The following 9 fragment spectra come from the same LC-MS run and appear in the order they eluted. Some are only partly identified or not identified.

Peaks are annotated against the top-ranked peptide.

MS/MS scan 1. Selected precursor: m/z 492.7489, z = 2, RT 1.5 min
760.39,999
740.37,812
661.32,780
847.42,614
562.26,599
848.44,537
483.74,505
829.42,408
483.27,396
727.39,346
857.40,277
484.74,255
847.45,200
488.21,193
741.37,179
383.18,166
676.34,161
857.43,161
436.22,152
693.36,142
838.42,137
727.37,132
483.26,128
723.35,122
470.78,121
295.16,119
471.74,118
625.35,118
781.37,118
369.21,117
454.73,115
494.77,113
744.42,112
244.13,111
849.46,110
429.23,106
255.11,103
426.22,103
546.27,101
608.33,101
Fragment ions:
y_5 562.26
y_6 661.32
y_7 760.39
y_8 847.42
y_4-NH3 488.21
y_8-H2O 829.42
p-H2O^2 483.74
Sequences that fit: {"HSVVGNTDR": 0.80, "none of these": 0.20}

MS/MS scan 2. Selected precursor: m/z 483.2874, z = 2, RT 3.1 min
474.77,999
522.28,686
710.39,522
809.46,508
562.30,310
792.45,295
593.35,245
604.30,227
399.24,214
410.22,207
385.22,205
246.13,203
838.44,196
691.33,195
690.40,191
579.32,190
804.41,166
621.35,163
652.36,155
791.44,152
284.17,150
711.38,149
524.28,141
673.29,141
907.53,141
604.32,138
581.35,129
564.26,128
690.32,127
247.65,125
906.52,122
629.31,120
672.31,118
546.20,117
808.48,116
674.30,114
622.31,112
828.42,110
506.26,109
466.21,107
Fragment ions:
y_5 581.35
y_6 710.39
y_7 809.46
b_3 385.22
b_4 522.28
b_5 621.35
b_5-NH3 604.32
a_5 593.35
p-NH3^2 474.77
Sequences that fit: {"RVEHVLGR": 0.90}
Formula: C41H72N16O11
Theoretical neutral mass: 964.5566 Da
Error: +3.7 ppm
Backbone bonds with an ion: 5 of 7

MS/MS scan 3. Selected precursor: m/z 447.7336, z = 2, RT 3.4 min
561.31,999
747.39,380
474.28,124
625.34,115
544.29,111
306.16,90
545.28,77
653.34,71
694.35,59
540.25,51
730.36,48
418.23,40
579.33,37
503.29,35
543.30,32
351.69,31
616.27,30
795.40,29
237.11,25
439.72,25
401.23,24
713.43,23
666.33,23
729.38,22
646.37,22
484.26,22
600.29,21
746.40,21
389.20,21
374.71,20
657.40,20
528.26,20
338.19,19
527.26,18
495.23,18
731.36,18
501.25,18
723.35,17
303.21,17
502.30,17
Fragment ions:
y_2 303.21
y_4 474.28
y_5 561.31
y_6 747.39
y_5-H2O 543.30
y_5-NH3 544.29
y_6-H2O 729.38
y_6-NH3 730.36
a_2 306.16
Sequences that fit: {"FWSGNKR": 0.85, "none of these": 0.15}
Formula: C41H59N13O10
Theoretical neutral mass: 893.4508 Da
Error: +2.1 ppm
Backbone bonds with an ion: 4 of 6

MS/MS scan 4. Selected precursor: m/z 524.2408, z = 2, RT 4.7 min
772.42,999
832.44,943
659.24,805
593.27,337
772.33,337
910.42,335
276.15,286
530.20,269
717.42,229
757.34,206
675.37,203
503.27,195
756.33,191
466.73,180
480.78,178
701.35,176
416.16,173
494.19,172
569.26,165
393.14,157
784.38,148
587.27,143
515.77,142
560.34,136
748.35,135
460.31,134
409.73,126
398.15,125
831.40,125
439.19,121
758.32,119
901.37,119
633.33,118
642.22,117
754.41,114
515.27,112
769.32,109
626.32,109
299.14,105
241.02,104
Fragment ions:
y_2 276.15
y_7 910.42
b_3 416.16
b_4 530.20
b_5 659.24
b_6 772.33
b_7 901.37
b_3-H2O 398.15
b_5-NH3 642.22
internal YDN 393.14
Sequences that fit: {"HYDNEIEK": 0.85, "none of these": 0.15}
Formula: C45H66N12O17
Theoretical neutral mass: 1046.4669 Da
Error: +0.2 ppm
Backbone bonds with an ion: 6 of 7

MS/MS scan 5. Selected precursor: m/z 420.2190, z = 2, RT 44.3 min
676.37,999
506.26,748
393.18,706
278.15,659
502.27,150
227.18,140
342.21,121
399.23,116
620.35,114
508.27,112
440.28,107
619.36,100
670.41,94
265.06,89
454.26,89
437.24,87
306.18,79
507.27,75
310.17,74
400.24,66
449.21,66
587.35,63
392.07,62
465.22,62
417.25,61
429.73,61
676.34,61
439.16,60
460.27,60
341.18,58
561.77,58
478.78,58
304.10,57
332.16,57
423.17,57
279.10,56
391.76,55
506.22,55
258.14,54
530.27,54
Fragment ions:
y_2 278.15
y_3 393.18
y_4 506.26
y_5 619.36
y_6 676.37
a_3 306.18
internal IL 227.18
internal GILD 399.23
Sequences that fit: {"YGILDMK": 0.85, "none of these": 0.15}
Formula: C38H62N8O11S
Theoretical neutral mass: 838.4259 Da
Error: -2.9 ppm
Backbone bonds with an ion: 5 of 6

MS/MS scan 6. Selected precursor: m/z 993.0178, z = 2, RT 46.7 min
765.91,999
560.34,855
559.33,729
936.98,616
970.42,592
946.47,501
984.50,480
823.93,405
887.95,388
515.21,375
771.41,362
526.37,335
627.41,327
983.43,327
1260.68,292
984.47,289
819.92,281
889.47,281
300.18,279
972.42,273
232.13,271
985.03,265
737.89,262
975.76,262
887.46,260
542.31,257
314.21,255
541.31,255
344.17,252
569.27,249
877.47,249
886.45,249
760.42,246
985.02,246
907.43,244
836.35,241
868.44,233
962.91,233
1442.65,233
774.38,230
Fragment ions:
y_4 559.33
y_6 771.41
b_3 314.21
b_5 526.37
b_6 627.41
y_4-H2O 541.31
y_4-NH3 542.31
y_7-NH3 868.44
y_12-NH3 1442.65
p-NH3^2 984.50
Sequences that fit: {"VLTLVTQETDNPDLRDR": 0.80, "none of these": 0.20}

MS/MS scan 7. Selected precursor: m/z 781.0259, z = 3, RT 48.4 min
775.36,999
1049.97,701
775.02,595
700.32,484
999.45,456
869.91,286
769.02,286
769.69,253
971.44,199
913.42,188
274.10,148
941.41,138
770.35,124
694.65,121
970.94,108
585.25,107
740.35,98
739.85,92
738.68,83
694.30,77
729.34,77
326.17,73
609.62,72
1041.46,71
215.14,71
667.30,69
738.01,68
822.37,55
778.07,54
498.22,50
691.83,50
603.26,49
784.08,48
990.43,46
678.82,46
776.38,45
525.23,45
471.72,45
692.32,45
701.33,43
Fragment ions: no assignments
Sequences that fit: no confident match

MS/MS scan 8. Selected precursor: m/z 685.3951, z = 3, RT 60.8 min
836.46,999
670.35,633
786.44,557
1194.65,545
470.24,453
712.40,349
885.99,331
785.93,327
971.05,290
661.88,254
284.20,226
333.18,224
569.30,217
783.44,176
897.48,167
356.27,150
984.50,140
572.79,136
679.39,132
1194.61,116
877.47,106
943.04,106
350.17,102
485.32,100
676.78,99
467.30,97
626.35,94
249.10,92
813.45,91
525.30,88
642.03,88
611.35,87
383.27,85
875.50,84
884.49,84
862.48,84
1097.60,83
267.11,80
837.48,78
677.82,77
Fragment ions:
y_3 333.18
y_4 470.24
y_5 569.30
y_6 670.35
y_7 783.44
y_8 897.48
y_10 1097.60
y_11 1194.65
y_12^2 661.88
y_13^2 712.40
y_14^2 785.93
y_15^2 836.46
y_16^2 885.99
y_18^2 971.05
b_3 284.20
p-H2O^3 679.39
internal HE-H2O 249.10
internal HE 267.11
internal TFT 350.17
internal PLSNI 525.30
internal PLSNIT 626.35
y_14^2 13C 786.44
Sequences that fit: {"LGLVTFTKPLSNITVHEGK": 0.99}
Formula: C94H156N24O27
Theoretical neutral mass: 2053.1572 Da
Error: +3.1 ppm
Backbone bonds with an ion: 14 of 18

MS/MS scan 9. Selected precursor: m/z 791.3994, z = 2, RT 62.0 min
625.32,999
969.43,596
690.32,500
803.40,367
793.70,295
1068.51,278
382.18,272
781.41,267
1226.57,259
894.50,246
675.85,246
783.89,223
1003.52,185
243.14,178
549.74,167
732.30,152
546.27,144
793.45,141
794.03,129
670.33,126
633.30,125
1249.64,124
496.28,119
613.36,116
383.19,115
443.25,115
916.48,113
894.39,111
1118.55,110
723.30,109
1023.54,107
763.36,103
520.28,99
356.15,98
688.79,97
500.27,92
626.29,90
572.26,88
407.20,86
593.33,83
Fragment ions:
y_4 496.28
y_8 969.43
y_9 1068.51
y_12^2 670.33
b_2 243.14
b_6 613.36
b_4-H2O 383.19
Sequences that fit: {"ELASLVAC[Carbamidomethyl]QNTTFK": 0.60, "none of these": 0.40}

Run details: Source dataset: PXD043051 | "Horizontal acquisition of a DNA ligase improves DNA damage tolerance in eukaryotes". The sample material stems from Adineta vaga. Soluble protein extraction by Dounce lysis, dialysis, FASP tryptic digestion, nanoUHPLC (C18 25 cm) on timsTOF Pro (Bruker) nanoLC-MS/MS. Experimental condition: material: whole animal soluble protein extract. Digestion of the proteins employed trypsin. Mass spectrometer: timsTOF Pro.